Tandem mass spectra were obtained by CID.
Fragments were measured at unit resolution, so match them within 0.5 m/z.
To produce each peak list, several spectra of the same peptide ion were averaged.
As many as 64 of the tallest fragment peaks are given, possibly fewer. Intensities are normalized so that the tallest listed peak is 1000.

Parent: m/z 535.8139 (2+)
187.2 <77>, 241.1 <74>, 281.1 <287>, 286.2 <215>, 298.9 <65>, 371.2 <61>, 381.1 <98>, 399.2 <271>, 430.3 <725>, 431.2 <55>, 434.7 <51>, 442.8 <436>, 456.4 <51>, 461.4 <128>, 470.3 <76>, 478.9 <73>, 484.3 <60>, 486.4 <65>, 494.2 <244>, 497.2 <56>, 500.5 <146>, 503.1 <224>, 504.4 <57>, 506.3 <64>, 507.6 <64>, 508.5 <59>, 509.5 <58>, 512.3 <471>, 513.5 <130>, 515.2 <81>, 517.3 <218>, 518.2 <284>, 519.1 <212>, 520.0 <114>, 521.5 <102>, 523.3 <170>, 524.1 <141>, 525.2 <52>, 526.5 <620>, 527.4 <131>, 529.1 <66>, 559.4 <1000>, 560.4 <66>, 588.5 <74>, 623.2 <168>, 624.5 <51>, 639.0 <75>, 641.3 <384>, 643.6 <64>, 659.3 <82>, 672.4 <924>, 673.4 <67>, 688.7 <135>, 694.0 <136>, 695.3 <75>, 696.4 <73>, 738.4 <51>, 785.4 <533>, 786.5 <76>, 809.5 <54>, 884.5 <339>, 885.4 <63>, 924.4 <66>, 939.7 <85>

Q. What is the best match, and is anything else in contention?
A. SVVILEPASR [confident, 99%]

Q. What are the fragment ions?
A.
m/z 187.2: b2
m/z 286.2: b3
m/z 371.2: a4
m/z 381.1: b4-H2O
m/z 399.2: b4
m/z 430.3: y4
m/z 431.2: y4+i
m/z 442.8: y8^2
m/z 484.3: a5
m/z 512.3: b5
m/z 526.5: precursor-H2O^2
m/z 559.4: y5
m/z 560.4: y5+i
m/z 641.3: b6
m/z 672.4: y6
m/z 673.4: y6+i
m/z 738.4: b7
m/z 785.4: y7
m/z 786.5: y7+i
m/z 809.5: b8
m/z 884.5: y8
m/z 885.4: y8+i

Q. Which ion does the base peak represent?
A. What appears at m/z 559.4 is y5, namely the last 5 residues (EPASR), charge 1+.

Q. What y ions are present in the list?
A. y4, y5, y6, y7 and y8.

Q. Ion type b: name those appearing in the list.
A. b2, b3, b4, b5, b6, b7 and b8.